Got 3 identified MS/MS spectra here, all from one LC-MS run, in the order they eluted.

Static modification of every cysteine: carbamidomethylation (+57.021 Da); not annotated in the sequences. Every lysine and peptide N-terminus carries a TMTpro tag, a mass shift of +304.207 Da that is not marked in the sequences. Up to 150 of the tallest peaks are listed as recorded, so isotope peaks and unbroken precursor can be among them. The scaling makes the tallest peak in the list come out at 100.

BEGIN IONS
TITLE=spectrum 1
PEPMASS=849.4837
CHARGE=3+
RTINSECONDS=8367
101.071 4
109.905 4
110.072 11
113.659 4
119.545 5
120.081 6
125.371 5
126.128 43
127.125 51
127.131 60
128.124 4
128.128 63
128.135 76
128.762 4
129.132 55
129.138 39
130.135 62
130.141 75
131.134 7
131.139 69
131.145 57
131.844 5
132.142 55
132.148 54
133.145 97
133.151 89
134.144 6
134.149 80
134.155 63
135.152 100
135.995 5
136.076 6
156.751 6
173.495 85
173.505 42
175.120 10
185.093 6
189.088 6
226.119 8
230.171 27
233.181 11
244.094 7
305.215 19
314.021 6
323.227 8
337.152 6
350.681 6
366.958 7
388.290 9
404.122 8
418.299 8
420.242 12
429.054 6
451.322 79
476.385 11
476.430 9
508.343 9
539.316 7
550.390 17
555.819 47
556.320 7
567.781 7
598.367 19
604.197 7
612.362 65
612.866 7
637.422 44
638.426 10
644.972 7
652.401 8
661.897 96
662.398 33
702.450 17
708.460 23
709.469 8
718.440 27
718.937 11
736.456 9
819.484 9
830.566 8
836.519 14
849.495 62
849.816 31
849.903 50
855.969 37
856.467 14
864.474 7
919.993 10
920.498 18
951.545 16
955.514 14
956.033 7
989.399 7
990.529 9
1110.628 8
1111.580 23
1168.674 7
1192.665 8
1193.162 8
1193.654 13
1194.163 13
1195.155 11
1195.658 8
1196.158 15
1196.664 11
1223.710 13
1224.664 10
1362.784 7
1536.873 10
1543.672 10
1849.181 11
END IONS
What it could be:
1) DKEEIVICDQASVK (confidence 99%)
Mods: only the fixed ones; Formula: C92[13C]21H191N21[15N]6O35S; Intensity explained: 72%; Bonds covered: 11 of 13; Taxon: Mus musculus
Marked peaks:
| m/z | ion |
|---|---|
| 135.152 | reporter |
| 133.145 | reporter |
| 661.897 | b6++ |
| 133.151 | reporter |
| 134.149 | reporter |
| 451.322 | y1+ |
| 128.135 | reporter |
| 130.141 | reporter |
| 131.139 | reporter |
| 612.362 | b5++ |
| 128.128 | reporter |
| 134.155 | reporter |
| 130.135 | reporter |
| 127.131 | reporter |
| 131.145 | reporter |
| 132.142 | reporter |
| 129.132 | reporter |
| 132.148 | reporter |
| 127.125 | reporter |
| 555.819 | b4++ |
| 637.422 | y3+ |
| 126.128 | reporter |
| 129.138 | reporter |
| 855.969 | b9++ |
| 662.398 | b6++ isotope |
| 718.440 | b7++ |
| 708.460 | y4+ |
| 1111.580 | y7+ |
| 305.215 | intact tag |
| 920.498 | b10++ isotope |
| 550.390 | y2+ |
| 951.545 | y6+ |
| 836.519 | y5+ |
| 955.514 | b11++ |
| 856.467 | b9++ isotope |
| 1223.710 | b5+ |
| 420.242 | b1+ |
| 718.937 | b7++ isotope |
| 1224.664 | y8+ |
| 919.993 | b10++ |
| 638.426 | y3+ isotope |
| 709.469 | y4+ isotope |
| 404.122 | int. CDQ |
| 1110.628 | b4+ |
| 131.134 | reporter |
| 556.320 | b4++ isotope |
| 612.866 | b5++ isotope |
| 244.094 | int. DQ |
| 134.144 | reporter |
| 128.124 | reporter |
| 101.071 | imm Q |

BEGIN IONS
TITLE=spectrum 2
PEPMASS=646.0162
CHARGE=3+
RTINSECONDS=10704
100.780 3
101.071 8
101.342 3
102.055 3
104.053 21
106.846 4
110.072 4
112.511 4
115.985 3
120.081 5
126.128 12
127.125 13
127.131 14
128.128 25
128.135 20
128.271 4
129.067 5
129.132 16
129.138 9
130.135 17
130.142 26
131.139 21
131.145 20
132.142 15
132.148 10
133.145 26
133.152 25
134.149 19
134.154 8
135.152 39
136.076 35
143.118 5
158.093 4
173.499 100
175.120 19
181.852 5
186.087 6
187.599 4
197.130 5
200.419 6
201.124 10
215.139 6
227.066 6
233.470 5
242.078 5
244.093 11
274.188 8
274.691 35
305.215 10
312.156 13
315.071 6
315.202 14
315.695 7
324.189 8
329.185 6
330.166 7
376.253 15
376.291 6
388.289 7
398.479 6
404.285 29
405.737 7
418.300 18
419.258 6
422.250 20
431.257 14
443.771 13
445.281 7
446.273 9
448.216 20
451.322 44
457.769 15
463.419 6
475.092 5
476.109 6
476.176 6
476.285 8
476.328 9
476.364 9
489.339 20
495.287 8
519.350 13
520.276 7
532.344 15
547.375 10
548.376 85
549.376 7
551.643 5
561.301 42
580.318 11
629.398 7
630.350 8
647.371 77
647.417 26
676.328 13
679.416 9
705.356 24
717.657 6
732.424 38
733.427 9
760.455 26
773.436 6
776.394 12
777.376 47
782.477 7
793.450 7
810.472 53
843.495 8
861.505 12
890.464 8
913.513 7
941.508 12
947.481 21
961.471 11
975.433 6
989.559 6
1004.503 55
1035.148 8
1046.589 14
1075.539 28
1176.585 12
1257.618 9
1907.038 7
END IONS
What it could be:
1) VQDLTAGGITDIGSER (confidence 99%)
Mods: only the fixed ones; Formula: C75[13C]7H139N21[15N]2O30; Intensity explained: 42%; Bonds covered: 12 of 15; Taxon: Mus musculus
Marked peaks:
| m/z | ion |
|---|---|
| 1004.503 | y10+ |
| 777.376 | y7+ |
| 561.301 | y5+ |
| 135.152 | reporter |
| 404.285 | b1+ |
| 1075.539 | y11+ |
| 133.145 | reporter |
| 130.142 | reporter |
| 760.455 | b4+ |
| 133.152 | reporter |
| 128.128 | reporter |
| 947.481 | y9+ |
| 131.139 | reporter |
| 128.135 | reporter |
| 131.145 | reporter |
| 448.216 | y4+ |
| 134.149 | reporter |
| 175.120 | y1+ |
| 130.135 | reporter |
| 129.132 | reporter |
| 132.142 | reporter |
| 532.344 | b2+ |
| 127.131 | reporter |
| 1046.589 | b8+ |
| 676.328 | y6+ |
| 312.156 | int. DLT-H2O |
| 127.125 | reporter |
| 1176.585 | y12+ |
| 861.505 | b5+ |
| 126.128 | reporter |
| 305.215 | intact tag |
| 132.148 | reporter |
| 129.138 | reporter |
| 134.154 | reporter |
| 843.495 | b5-H2O+ |
| 101.071 | imm Q |
| 630.350 | b3-NH3+ |
| 890.464 | y8+ |
| 330.166 | int. DLT |
| 376.291 | a1+ |
| 989.559 | b7+ |
| 186.087 | int. AGG |
| 329.185 | int. GGIT |
| 158.093 | y1-NH3+ |
| 102.055 | imm E |

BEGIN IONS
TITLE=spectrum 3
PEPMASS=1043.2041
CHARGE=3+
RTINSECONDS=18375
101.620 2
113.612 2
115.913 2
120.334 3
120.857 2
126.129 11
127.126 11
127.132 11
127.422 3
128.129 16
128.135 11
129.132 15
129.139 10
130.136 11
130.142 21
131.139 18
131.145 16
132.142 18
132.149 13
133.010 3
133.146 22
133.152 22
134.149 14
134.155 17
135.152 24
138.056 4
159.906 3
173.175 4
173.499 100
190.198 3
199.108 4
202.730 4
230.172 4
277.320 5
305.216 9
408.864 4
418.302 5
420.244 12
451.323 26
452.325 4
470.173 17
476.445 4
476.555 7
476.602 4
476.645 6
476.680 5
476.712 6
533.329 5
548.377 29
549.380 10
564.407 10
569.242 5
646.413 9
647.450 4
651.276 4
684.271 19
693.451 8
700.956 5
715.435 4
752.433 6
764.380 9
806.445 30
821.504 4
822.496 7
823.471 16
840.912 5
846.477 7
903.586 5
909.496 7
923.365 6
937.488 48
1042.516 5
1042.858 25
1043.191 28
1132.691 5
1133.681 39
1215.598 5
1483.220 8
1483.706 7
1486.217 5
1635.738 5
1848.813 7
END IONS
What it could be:
1) DILCMPPCDVDSTSVPTLEELK (confidence 90%)
Mods: only the fixed ones; Formula: C122[13C]14H225N27[15N]4O45S3; Intensity explained: 57%; Bonds covered: 10 of 21; Taxon: Mus musculus
Marked peaks:
| m/z | ion |
|---|---|
| 937.488 | b5+ |
| 1133.681 | y7+ |
| 806.445 | b4+ |
| 451.323 | y1+ |
| 135.152 | reporter |
| 133.152 | reporter |
| 133.146 | reporter |
| 130.142 | reporter |
| 684.271 | int. PPCDVD |
| 131.139 | reporter |
| 132.142 | reporter |
| 134.155 | reporter |
| 470.173 | int. PPCD |
| 128.129 | reporter |
| 131.145 | reporter |
| 129.132 | reporter |
| 134.149 | reporter |
| 132.149 | reporter |
| 420.244 | b1+ |
| 127.132 | reporter |
| 128.135 | reporter |
| 130.136 | reporter |
| 126.129 | reporter |
| 127.126 | reporter |
| 129.139 | reporter |
| 564.407 | y2+ |
| 305.216 | intact tag |
| 646.413 | b3+ |
| 693.451 | y3+ |
| 822.496 | y4+ |
| 909.496 | a5+ |
| 533.329 | b2+ |
| 569.242 | int. PPCDV |
| 452.325 | y1+ isotope |

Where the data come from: This sample is of Mus musculus origin. Proteolysis: trypsin. Acquisition: HCD on Orbitrap Fusion.